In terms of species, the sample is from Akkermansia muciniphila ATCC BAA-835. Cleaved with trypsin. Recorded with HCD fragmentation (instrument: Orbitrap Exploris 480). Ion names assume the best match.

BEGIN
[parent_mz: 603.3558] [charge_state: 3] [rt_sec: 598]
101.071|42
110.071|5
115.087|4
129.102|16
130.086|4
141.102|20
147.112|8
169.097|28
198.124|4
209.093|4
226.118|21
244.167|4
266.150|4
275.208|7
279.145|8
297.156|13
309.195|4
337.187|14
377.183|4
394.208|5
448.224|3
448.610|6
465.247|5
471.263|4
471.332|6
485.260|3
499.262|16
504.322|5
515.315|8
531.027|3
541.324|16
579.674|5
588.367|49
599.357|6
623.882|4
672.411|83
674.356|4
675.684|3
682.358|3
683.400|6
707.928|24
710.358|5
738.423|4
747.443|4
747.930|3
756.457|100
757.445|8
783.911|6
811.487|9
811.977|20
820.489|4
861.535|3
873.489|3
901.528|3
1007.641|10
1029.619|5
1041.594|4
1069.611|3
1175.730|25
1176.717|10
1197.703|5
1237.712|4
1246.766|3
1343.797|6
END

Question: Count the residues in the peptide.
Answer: Residues: 18.

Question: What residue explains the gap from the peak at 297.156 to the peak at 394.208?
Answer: It works out to 97.052, which fits proline (P) (residue mass 97.053).

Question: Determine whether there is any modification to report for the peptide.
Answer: Modifications to report: none.

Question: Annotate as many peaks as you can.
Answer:
- 147.112: y1 +K
- 275.208: y2 +K
- 471.332: y4 +PV
- 1007.641: y9
- 504.322: y9(2+)
- 1175.730: y11 +PA
- 588.367: y11(2+)
- 1246.766: y12 +A
- 623.882: y12(2+)
- 1343.797: y13 +P
- 672.411: y13(2+)
- 707.928: y14(2+) +A
- 756.457: y15(2+) +P
- 820.489: y16(2+) +Q
- 579.674: y17(3+) +P
- 169.097: b2 +AP
- 297.156: b3 +Q
- 394.208: b4 +P
- 465.247: b5 +A
- 129.102: y1-H2O
- 130.086: y1-NH3
- 747.443: y15-H2O(2+)
- 811.487: y16-H2O(2+)
- 811.977: y16-NH3(2+)
- 279.145: b3-H2O
- 377.183: b4-NH3
- 448.224: b5-NH3
- 141.102: a2
- 198.124: int PQ-CO
- 226.118: int PQ
- 266.150: int PAP
- 337.187: int PAPA
- 101.071: imm Q

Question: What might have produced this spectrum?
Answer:
1) APQPAPAPAPSRPVPVKK: very high